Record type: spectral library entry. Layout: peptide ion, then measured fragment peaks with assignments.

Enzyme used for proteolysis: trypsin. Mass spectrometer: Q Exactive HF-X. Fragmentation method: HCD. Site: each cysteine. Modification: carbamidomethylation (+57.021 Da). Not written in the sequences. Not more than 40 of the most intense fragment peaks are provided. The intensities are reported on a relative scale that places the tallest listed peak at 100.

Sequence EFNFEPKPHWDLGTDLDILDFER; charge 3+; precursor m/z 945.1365
120.083 62 immonium F
129.105 43
159.094 36 immonium W
173.131 51
175.122 48 y1
185.168 40
201.127 47
226.158 37 internal PK
231.117 41
249.127 87 a2
262.122 37 internal FN
277.123 58 b2
300.142 31
300.934 52
373.157 94 b3-18
391.167 72 b3
451.239 41 y3
492.231 29
520.223 33 b4-18
679.354 65 y5
714.327 38 b11^2
751.173 56
792.441 51 y6
907.461 62 y7
939.463 41 precursor-17^3
971.492 44 y16^2
1020.551 50 y8
1084.065 100 y18^2
1085.051 42
1135.583 34 y9
1222.604 40
1279.658 34
1293.657 75 y11
1341.636 29
1356.727 32
1357.735 67
1358.741 70
1406.739 38 y12
1470.832 39
1472.840 36
Assignment confidence: very strong